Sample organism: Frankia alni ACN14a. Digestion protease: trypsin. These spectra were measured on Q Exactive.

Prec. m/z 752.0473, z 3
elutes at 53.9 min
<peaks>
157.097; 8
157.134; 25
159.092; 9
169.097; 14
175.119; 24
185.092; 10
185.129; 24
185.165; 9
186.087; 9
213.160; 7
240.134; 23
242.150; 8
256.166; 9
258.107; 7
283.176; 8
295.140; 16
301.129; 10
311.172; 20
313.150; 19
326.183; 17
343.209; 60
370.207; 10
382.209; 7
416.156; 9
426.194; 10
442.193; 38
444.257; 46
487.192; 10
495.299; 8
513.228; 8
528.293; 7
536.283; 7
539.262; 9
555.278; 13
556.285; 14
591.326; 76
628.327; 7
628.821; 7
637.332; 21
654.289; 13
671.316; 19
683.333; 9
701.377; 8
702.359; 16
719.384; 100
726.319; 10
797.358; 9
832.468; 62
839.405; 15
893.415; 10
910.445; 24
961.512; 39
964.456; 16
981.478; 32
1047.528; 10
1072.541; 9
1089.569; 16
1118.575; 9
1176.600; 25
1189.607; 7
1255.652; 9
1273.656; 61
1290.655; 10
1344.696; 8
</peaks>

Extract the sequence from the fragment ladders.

A neutral mass of 2253.120 Da follows from the precursor at m/z 752.0473 with charge 3+.

y series, read from the C-terminus, starting from water plus a proton (19.018):
y1 175.119: +156.101 = R
y3 343.209: +168.090 = a gap that could be A + P
y4 444.257: +101.048 = T
y5 591.326: +147.069 = F
y6 719.384: +128.058 = Q
y7 832.468: +113.084 = L/I
y8 961.512: +129.044 = E
y9 1089.569: +128.057 = Q
y10 1176.600: +87.031 = S
y11 1273.656: +97.056 = P
y12 1344.696: +71.040 = A
From the final y ion to the whole peptide (MH+): 909.43 = a stretch of undetermined residues

Starting from a proton (1.007), the b series reads from the N-terminus:
b2 185.129: +184.122 = a gap that could be A + L/I
b3 256.166: +71.037 = A
b4 370.207: +114.041 = N
b5 556.285: +186.078 = W
b6 671.316: +115.031 = D
b8 839.405: +168.089 = a gap that could be A + P
b9 910.445: +71.040 = A
b10 981.478: +71.033 = A

So far the sequence reads (184.122 Da)ANWD(168.089 Da)AAPSQELQFT(168.090 Da)R, with masses in place of the unread parts. Read L as L or I.

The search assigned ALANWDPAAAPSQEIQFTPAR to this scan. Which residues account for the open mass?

184.122 = AL (calculated 184.121)
168.089 = PA (calculated 168.090)
168.090 = PA (calculated 168.090)
Peptide mass: 2253.118 Da (calculated).

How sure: almost certain, 99%
Interpreted peaks: internal-PS-CO = 157.097; a2 = 157.134; imm W = 159.092; internal-PA = 169.097; y1 = 175.119; internal-PS = 185.092; b2 = 185.129; internal-AN = 186.087; internal-PAA = 240.134; internal-IQ = 242.150; b3 = 256.166; internal-QE = 258.107; internal-PSQ-H2O = 295.140; internal-NW = 301.129; internal-PAAA = 311.172; internal-PSQ = 313.150; y3-NH3 = 326.183; y3 = 343.209; b4 = 370.207; internal-NWD = 416.156; internal-PSQE = 442.193; y4 = 444.257; internal-ANWD = 487.192; a5 = 528.293; y9-H2O²⁺ = 536.283; b5-NH3 = 539.262; internal-PSQEI = 555.278; b5 = 556.285; y5 = 591.326; y11-H2O²⁺ = 628.327; y11-NH3²⁺ = 628.821; y11²⁺ = 637.332; b6-NH3 = 654.289; b6 = 671.316; internal-PSQEIQ = 683.333; y6-H2O = 701.377; y6-NH3 = 702.359; y6 = 719.384; y7 = 832.468; b8 = 839.405; b9-NH3 = 893.415; b9 = 910.445; y8 = 961.512; b10-NH3 = 964.456; b10 = 981.478; y9-NH3 = 1072.541; y9 = 1089.569; y10 = 1176.600; y11-H2O = 1255.652; y11 = 1273.656; y12 = 1344.696